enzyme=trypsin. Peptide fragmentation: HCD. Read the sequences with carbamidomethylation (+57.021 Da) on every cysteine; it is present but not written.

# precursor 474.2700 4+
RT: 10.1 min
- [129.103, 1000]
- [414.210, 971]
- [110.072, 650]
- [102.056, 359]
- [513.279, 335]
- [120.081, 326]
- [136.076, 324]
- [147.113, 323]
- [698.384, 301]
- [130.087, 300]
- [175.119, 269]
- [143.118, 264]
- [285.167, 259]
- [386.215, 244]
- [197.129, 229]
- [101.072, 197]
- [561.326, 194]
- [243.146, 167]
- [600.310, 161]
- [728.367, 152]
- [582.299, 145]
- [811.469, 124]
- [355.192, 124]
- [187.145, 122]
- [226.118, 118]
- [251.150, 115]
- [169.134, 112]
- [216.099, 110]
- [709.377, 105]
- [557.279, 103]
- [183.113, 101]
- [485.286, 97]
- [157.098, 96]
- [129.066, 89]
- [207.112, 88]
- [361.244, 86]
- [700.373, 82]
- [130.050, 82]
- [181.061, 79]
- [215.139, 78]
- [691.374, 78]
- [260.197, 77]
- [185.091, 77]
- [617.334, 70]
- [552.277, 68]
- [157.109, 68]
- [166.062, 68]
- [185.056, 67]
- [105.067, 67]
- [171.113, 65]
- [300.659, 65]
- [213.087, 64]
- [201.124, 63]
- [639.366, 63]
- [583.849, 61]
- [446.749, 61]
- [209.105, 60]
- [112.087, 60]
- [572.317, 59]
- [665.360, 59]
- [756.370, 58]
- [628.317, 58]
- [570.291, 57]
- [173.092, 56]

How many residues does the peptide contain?
The peptide is 16 residues long.

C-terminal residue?
It is lysine (K).

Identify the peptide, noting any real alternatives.
RQEVSQLNKIHAETLK (confidence 99%)

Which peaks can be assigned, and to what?
101.072 → Q immonium
102.056 → E immonium
110.072 → H immonium
112.087 → R-NH3 immonium
129.103 → y1-H2O
130.087 → y1-NH3
147.113 → y1
187.145 → int(TL-CO)
197.129 → int(TL-H2O)
209.105 → int(HA)
215.139 → int(TL)
216.099 → int(SQ)
243.146 → int(NK)
251.150 → int(IH)
260.197 → y2
285.167 → b2
300.659 → b5(2+)
361.244 → y3
386.215 → a3
414.210 → b3
485.286 → a4
513.279 → b4
561.326 → y5
572.317 → a5
582.299 → b5-H2O
583.849 → y10(2+)
600.310 → b5
639.366 → y11-NH3(2+)
698.384 → y6
700.373 → a6
728.367 → b6
811.469 → y7

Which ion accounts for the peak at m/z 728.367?
That's b6 at m/z 728.367, in other words the first 6 residues (RQEVSQ), charge 1+.